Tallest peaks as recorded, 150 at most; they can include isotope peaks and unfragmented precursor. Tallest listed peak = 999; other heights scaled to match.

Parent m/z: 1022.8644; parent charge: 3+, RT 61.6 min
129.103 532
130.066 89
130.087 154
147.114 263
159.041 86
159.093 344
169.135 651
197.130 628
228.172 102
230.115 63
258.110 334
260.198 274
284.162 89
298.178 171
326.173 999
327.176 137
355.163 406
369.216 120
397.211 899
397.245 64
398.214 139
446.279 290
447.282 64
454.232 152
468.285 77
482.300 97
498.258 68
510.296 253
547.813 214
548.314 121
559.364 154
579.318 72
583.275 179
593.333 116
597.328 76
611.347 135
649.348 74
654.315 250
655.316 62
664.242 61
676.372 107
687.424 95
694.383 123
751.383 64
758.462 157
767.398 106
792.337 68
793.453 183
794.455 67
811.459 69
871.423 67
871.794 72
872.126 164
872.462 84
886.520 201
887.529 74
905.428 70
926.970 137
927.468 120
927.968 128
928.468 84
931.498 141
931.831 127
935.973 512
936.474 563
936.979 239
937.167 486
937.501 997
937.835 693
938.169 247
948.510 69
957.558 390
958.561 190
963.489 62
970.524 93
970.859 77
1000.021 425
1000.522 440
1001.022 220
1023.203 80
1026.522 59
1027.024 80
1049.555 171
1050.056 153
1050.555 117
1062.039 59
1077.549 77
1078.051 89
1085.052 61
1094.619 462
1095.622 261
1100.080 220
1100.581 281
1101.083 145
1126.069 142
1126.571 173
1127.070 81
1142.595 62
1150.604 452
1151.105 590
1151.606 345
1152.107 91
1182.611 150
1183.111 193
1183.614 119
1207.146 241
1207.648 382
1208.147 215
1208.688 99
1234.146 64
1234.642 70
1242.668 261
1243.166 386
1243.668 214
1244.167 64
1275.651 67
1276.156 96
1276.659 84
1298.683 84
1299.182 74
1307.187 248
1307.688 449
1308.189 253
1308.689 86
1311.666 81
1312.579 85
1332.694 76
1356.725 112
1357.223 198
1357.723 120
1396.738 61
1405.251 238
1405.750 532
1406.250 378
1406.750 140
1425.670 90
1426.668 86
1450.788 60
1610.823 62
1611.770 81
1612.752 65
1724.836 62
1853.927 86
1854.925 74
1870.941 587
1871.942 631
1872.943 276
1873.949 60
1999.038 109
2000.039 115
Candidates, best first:
* [+43.0058]-DVPVEALTTVKPYC[+57.0215]NEIHAQAQLWLK, probability 85%
Monoisotopic mass: 3065.5644 Da
Error: +2.3 ppm
Backbone bonds with an ion: 22 of 25
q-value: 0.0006
Order taken from the database: P12-Y13, N15-I17
Ion assignments: 147.114 [y1+] | 260.198 [y2+] | 446.279 [y3+] | 559.364 [y4+] | 687.424 [y5+] | 758.462 [y6+] | 886.520 [y7+] | 957.558 [y8+] | 1094.619 [y9+] | 547.813 [y9++] | 1450.788 [y12+] | 1610.823 [y13+] | 1870.941 [y15+] | 935.973 [y15++] | 1999.038 [y16+] | 1000.021 [y16++] | 1049.555 [y17++] | 1100.080 [y18++] | 1150.604 [y19++] | 1207.146 [y20++] | 1242.668 [y21++] | 1307.187 [y22++] | 1356.725 [y23++] | 1405.251 [y24++] | 937.167 [y24+++] | 159.041 [b1+] | 258.110 [b2+] | 355.163 [b3+] | 454.232 [b4+] | 583.275 [b5+] | 654.315 [b6+] | 767.398 [b7+] | 129.103 [y1-H2O+] | 130.087 [y1-NH3+] | 1853.927 [y15-NH3+] | 926.970 [y15-H2O++] | 1234.146 [y21-NH3++] | 1396.738 [y24-NH3++] | 230.115 [a2+] | 169.135 [int VP-CO] | 197.130 [int VP] | 228.172 [int VK] | 326.173 [int PVE] | 397.211 [int PVEA] | 510.296 [int PVEAL] | 611.347 [int PVEALT] | 664.242 [int PYC[+57.0215]NE] | 159.093 [W immonium] | 327.176 [int PVE iso1] | 398.214 [int PVEA iso1] | 447.282 [y3+ iso1] | 548.314 [y9++ iso1] | 655.316 [b6+ iso1] | 887.529 [y7+ iso1] | 927.468 [y15-H2O++ iso1] | 927.968 [y15-H2O++ iso2] | 928.468 [y15-H2O++ iso3] | 936.474 [y15++ iso1] | 936.979 [y15++ iso2] | 937.501 [y24+++ iso1] | 937.835 [y24+++ iso2] | 938.169 [y24+++ iso3] | 958.561 [y8+ iso1] | 1000.522 [y16++ iso1] | 1001.022 [y16++ iso2] | 1050.056 [y17++ iso1] | 1050.555 [y17++ iso2] | 1095.622 [y9+ iso1] | 1100.581 [y18++ iso1] | 1101.083 [y18++ iso2] | 1151.105 [y19++ iso1] | 1151.606 [y19++ iso2] | 1152.107 [y19++ iso3] | 1207.648 [y20++ iso1] | 1208.147 [y20++ iso2] | 1234.642 [y21-NH3++ iso1] | 1243.166 [y21++ iso1] | 1243.668 [y21++ iso2] | 1244.167 [y21++ iso3] | 1307.688 [y22++ iso1] | 1308.189 [y22++ iso2] | 1308.689 [y22++ iso3] | 1357.223 [y23++ iso1] | 1357.723 [y23++ iso2] | 1405.750 [y24++ iso1] | 1406.250 [y24++ iso2] | 1406.750 [y24++ iso3] | 1854.925 [y15-NH3+ iso1] | 1871.942 [y15+ iso1] | 1872.943 [y15+ iso2] | 1873.949 [y15+ iso3] | 2000.039 [y16+ iso1]

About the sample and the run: The protease here was trypsin. The measurements used Orbitrap Exploris 480 as the mass spectrometer and HCD for fragmentation.